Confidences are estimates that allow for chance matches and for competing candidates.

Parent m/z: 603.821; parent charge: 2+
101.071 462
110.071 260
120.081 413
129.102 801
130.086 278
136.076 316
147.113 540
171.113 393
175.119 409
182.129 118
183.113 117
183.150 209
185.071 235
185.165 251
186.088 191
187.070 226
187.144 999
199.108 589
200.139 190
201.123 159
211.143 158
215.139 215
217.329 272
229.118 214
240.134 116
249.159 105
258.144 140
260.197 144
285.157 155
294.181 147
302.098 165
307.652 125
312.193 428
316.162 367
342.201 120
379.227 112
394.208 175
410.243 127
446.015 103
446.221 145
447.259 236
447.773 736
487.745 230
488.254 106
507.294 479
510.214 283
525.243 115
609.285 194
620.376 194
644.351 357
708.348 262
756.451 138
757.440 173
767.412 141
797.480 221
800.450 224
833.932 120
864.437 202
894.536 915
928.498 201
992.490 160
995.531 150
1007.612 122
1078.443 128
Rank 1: TIQGVVVM[Oxidation]MGR
Confidence: weak, 55%
Next best: TIQGVVVMM[Oxidation]GR [weak, 40%]
The fragments leave the site open.
Source protein: Elongation factor 2 (H312_02739, A0A059EXU3); Observed mass: 1205.627 Da
Fragment assignments (first sequence):
  101.07 immonium Q
  175.12 y1
  187.14 a2
  215.14 b2
  510.21 y4
  609.29 y5
  644.35 y6-CH4SO
  708.35 y6
  864.44 y8
  928.50 y9-CH4SO
  992.49 y9

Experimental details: Species: Anncaliia algerae. Experimental condition: material: purified polar tubes from germinated spores; extract: 2.5% SDS extract. Proteins were proteolysed with trypsin. Acquisition: HCD on Q Exactive HF.